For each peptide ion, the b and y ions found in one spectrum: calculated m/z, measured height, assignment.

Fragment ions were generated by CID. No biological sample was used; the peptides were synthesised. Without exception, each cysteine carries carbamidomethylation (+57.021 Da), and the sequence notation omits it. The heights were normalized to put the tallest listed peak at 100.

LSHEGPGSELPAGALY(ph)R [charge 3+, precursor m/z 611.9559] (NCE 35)
    330.149(1) y5++
    383.180(2) b8++
    414.194(100) y7++
    418.149(5) y2+
    447.701(7) b9++
    467.225(2) b4+
    470.736(7) y8++
    504.243(39) b10++
    524.246(2) b5+
    531.233(10) y3+
    535.258(3) y9++
    552.770(8) b11++
    588.288(21) b12++
    602.270(37) y4+
    652.318(9) b14++
    655.811(1) y12++
    659.291(25) y5+
    678.321(1) b7+
    684.321(1) y13++
    708.859(5) b15++
    730.328(11) y6+
    765.353(2) b8+
    817.372(2) y15++
    827.381(57) y7+
    830.374(3) b16++
    860.888(2) y16++
    894.395(11) b9+
    940.465(2) y8+
    1007.479(40) b10+

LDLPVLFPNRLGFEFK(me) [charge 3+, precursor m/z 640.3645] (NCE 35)
    229.118(3) b2+
    308.197(2) y2+
    342.202(6) b3+
    538.324(2) b5+
    561.309(10) y9++
    634.843(9) y10++
    651.408(1) b6+
    691.385(4) y11++
    740.919(12) y12++
    789.446(100) y13++
    798.476(1) b7+
    806.448(3) b14++
    845.988(21) y14++
    903.501(5) y15++

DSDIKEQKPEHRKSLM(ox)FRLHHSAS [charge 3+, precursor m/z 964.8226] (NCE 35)
    318.093(3) b3+
    401.178(2) y4+
    431.177(2) b4+
    688.315(5) b6+
    732.365(2) b12++
    793.423(3) y13++
    796.413(2) b13++
    807.422(1) y7+
    816.373(4) b7+
    861.952(25) y14++
    896.471(3) b15++
    926.473(43) y15++
    944.468(100) b8+
    954.490(3) y8+
    975.000(11) y16++
    1039.047(10) y17++
    1101.526(1) y9+
    1103.077(13) y18++
    1121.573(2) b18++
    1167.598(16) y19++
    1170.564(8) b10+
    1178.115(2) b19++
    1214.610(4) y10+
    1231.645(10) y20++
    1246.645(6) b20++
    1301.642(2) y11+
    1307.623(1) b11+